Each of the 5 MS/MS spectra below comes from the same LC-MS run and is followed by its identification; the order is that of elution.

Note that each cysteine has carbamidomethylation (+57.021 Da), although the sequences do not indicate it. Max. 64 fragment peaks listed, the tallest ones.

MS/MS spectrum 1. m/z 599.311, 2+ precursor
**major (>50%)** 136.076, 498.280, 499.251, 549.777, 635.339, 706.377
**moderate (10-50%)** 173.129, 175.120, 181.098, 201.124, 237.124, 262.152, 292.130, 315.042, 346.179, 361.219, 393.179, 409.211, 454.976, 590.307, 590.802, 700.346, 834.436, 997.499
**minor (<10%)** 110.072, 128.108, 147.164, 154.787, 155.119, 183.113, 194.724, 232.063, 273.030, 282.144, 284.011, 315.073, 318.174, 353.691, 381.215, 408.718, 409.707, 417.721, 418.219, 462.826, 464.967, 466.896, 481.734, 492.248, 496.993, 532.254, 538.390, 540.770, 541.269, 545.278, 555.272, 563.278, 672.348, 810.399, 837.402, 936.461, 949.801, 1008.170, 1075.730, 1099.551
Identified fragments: 175.120 = y1 +R, 262.152 = y2 +S, 361.219 = y3 +V, 498.280 = y4 +H, 635.339 = y5 +H, 318.174 = y5^2+, 706.377 = y6 +A, 353.691 = y6^2+, 834.436 = y7 +Q, 417.721 = y7^2+, 997.499 = y8 +Y, 499.251 = y8^2+, 549.777 = y9^2+ +T, 201.124 = b2 +VT, 492.248 = b4 +YQ, 563.278 = b5 +A, 700.346 = b6 +H, 837.402 = b7 +H, 408.718 = y7-H2O^2+, 409.211 = y7-NH3^2+, 540.770 = y9-H2O^2+, 541.269 = y9-NH3^2+, 183.113 = b2-H2O, 346.179 = b3-H2O, 545.278 = b5-H2O, 173.129 = a2, 672.348 = a6, 590.307 = precursor-H2O^2+, 590.802 = precursor-NH3^2+, 292.130 = YQ internal, 393.179 = TYQ internal, 110.072 = imm(H), 136.076 = imm(Y)
Top hit: VTYQAHHVSR
Chance of being right: 0.99
Molecular formula: C52H80N18O15

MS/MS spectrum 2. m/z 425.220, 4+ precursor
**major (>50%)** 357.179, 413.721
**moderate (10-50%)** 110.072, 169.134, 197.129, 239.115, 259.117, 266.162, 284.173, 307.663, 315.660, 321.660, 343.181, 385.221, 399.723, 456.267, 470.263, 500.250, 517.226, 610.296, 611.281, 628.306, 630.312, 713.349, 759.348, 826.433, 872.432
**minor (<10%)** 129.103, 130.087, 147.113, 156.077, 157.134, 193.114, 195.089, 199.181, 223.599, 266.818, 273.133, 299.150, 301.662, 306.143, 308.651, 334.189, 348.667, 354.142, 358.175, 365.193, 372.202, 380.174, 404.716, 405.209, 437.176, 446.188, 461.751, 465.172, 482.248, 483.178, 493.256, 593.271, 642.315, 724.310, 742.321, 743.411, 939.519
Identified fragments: 147.113 = y1 +K, 284.173 = y2 +H, 385.221 = y3 +T, 193.114 = y3^2+, 500.250 = y4 +D, 628.306 = y5 +Q, 759.348 = y6 +M, 380.174 = y6^2+, 872.432 = y7 +L, 197.129 = b2 +PV, 334.189 = b3 +H, 642.315 = b6 +NGH, 321.660 = b6^2+, 713.349 = b7 +A, 357.179 = b7^2+, 826.433 = b8 +L, 413.721 = b8^2+, 939.519 = b9 +L, 470.263 = b9^2+, 129.103 = y1-H2O, 130.087 = y1-NH3, 266.162 = y2-H2O, 610.296 = y5-H2O, 611.281 = y5-NH3, 306.143 = y5-NH3^2+, 742.321 = y6-NH3, 348.667 = b7-NH3^2+, 404.716 = b8-H2O^2+, 405.209 = b8-NH3^2+, 461.751 = b9-NH3^2+, 169.134 = a2, 195.089 = GH internal, 239.115 = TH internal, 354.142 = DTH internal, 446.188 = HNGH internal, 110.072 = imm(H)
Top hit: PVHNGHALLMQDTHK
Chance of being right: 0.99
Molecular formula: C73H116N24O21S

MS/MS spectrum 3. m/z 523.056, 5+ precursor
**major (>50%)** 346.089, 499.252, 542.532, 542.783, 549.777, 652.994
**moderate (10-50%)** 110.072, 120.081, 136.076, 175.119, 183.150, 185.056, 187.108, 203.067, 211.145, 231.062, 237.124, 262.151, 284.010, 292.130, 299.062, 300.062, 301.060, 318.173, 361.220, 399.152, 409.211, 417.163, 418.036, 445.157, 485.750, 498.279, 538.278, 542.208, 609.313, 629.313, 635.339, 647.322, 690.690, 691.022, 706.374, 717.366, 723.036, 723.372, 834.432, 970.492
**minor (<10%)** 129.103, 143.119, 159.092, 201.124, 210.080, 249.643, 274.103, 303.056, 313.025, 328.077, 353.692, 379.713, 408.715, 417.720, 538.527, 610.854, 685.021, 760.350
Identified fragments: 175.119 = y1 +R, 262.151 = y2 +S, 361.220 = y3 +V, 498.279 = y4 +H, 249.643 = y4^2+, 635.339 = y5 +H, 318.173 = y5^2+, 706.374 = y6 +A, 353.692 = y6^2+, 834.432 = y7 +Q, 417.720 = y7^2+, 499.252 = y8^2+ +Y, 549.777 = y9^2+ +T, 408.715 = y7-H2O^2+, 409.211 = y7-NH3^2+, 647.322 = y11-H2O^2+, 110.072 = imm(H), 136.076 = imm(Y), 159.092 = imm(W)
Top hit: (+42.01)-NAQNWGMQRATNVTYQAHHVSR
Chance of being right: 0.90
Molecular formula: C110H167N39O34S

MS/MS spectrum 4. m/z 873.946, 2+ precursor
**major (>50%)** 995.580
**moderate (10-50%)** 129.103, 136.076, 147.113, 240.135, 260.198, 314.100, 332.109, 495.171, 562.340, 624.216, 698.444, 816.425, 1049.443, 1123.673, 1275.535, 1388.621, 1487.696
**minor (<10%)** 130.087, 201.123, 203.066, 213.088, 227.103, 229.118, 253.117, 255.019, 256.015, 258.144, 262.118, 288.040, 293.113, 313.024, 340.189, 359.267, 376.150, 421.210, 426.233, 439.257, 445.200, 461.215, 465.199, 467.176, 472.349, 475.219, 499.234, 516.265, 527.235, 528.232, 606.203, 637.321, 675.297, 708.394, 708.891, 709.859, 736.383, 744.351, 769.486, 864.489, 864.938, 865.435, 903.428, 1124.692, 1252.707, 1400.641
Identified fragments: 147.113 = y1 +K, 260.198 = y2 +L, 359.267 = y3 +V, 472.349 = y4 +L, 698.444 = y6 +PE, 769.486 = y7 +A, 995.580 = y9 +PE, 1123.673 = y10 +K, 562.340 = y10^2+, 1252.707 = y11 +E, 708.394 = y12^2+ +Y, 816.425 = y14^2+ +SE, 203.066 = b2 +DS, 332.109 = b3 +E, 495.171 = b4 +Y, 624.216 = b5 +E, 1049.443 = b9, 1275.535 = b11 +PE, 1388.621 = b12 +L, 1487.696 = b13 +V, 744.351 = b13^2+, 129.103 = y1-H2O, 130.087 = y1-NH3, 314.100 = b3-H2O, 606.203 = b5-H2O, 467.176 = a4, 864.938 = precursor-H2O^2+, 865.435 = precursor-NH3^2+, 227.103 = PE internal, 240.135 = EK-H2O internal, 258.144 = EK internal, 293.113 = EY internal, 340.189 = PEL internal, 421.210 = YEK internal, 426.233 = KPEA internal, 439.257 = PELV internal, 637.321 = PEAPEL internal, 136.076 = imm(Y)
Top hit: DSEYEKPEAPELVLK
Chance of being right: 0.99
Molecular formula: C78H123N17O28

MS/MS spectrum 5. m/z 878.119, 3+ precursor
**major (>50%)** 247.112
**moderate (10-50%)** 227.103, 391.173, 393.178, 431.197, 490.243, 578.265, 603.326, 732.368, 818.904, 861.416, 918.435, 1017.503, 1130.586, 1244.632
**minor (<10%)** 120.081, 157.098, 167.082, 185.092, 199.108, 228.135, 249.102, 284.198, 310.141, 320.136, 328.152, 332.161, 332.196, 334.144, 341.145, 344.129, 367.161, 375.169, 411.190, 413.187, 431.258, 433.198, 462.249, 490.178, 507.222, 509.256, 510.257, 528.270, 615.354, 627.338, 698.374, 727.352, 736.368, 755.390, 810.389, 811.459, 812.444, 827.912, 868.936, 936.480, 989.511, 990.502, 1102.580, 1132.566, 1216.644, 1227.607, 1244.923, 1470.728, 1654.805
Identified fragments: 247.112 = y2 +PM, 334.144 = y3 +S, 431.197 = y4 +P, 578.265 = y5 +F, 249.102 = b2 +(-17.03)-QH, 320.136 = b3 +A, 391.173 = b4 +A, 490.243 = b5 +V, 603.326 = b6 +L, 732.368 = b7 +E, 861.416 = b8 +E, 918.435 = b9 +G, 1017.503 = b10 +V, 509.256 = b10^2+, 1130.586 = b11 +L, 413.187 = y4-H2O, 1227.607 = b12-H2O, 462.249 = a5, 989.511 = a10, 157.098 = GV internal, 167.082 = PS-H2O internal, 185.092 = PS internal, 284.198 = AVL internal, 332.161 = FPS internal, 332.196 = AIF internal, 120.081 = imm(F)
Top hit: (-17.03)-QHAAVLEEGVLDPKSTIVAIFPSPM
Chance of being right: 0.90
Molecular formula: C120H190N28O36S

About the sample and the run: The origin of the sample is Homo sapiens. Fragmentation = HCD.